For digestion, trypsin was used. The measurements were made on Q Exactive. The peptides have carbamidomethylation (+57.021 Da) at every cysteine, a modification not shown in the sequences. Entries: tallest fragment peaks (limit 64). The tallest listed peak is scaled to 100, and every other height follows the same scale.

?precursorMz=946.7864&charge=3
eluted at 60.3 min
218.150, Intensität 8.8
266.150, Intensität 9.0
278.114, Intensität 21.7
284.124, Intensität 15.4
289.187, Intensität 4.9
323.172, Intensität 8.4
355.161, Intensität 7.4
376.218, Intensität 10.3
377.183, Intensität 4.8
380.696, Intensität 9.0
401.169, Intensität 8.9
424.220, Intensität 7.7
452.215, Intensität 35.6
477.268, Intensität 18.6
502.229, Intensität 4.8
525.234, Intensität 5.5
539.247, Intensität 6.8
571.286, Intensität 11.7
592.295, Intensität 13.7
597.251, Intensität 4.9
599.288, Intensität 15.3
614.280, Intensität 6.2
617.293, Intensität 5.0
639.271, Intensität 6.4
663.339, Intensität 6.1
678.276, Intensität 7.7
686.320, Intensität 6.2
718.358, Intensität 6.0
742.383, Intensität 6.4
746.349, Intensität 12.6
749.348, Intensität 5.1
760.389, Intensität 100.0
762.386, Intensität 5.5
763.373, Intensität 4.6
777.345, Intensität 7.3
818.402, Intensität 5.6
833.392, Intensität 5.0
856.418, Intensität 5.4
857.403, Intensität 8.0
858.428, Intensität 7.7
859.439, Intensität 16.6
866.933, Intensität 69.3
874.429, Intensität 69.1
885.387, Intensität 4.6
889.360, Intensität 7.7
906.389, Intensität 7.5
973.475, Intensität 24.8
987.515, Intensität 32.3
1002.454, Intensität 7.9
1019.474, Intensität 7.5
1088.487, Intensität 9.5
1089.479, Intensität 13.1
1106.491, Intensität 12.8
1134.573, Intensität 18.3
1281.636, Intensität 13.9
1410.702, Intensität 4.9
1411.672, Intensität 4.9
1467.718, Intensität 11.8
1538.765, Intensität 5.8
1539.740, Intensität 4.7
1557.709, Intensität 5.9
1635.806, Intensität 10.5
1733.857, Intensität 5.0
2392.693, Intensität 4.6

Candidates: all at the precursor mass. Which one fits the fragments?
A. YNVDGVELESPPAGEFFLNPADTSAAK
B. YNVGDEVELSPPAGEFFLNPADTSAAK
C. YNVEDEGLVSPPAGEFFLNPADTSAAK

B, sequence YNVGDEVELSPPAGEFFLNPADTSAAK. Matched fragment ions of the b and y series: 24 for A, 26 for B and 23 for C.

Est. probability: 99%
Peak annotations: y2+ at 218.150, y3+ at 289.187, y4+ at 376.218, y5+ at 477.268, y6+ at 592.295, y7+ at 663.339, y8+ at 760.389, y8++ at 380.696, y9+ at 874.429, y10+ at 987.515, y11+ at 1134.573, y12+ at 1281.636, y13+ at 1410.702, y14+ at 1467.718, y15+ at 1538.765, y16+ at 1635.806, y16++ at 818.402, y17++ at 866.933, b2+ at 278.114, b3+ at 377.183, b6+ at 678.276, b7+ at 777.345, b8+ at 906.389, b9+ at 1019.474, b10+ at 1106.491, b15+ at 1557.709, y8-H2O+ at 742.383, y9-H2O+ at 856.418, y9-NH3+ at 857.403, y17-NH3++ at 858.428, b8-NH3+ at 889.360, b9-NH3+ at 1002.454, b10-H2O+ at 1088.487, b10-NH3+ at 1089.479, a7+ at 749.348, internal PPA at 266.150, internal PAD at 284.124, internal PPAG at 323.172, internal PAGE at 355.161, internal VGDE at 401.169, internal PPAGE at 452.215, internal PAGEF at 502.229, internal PPAGEF at 599.288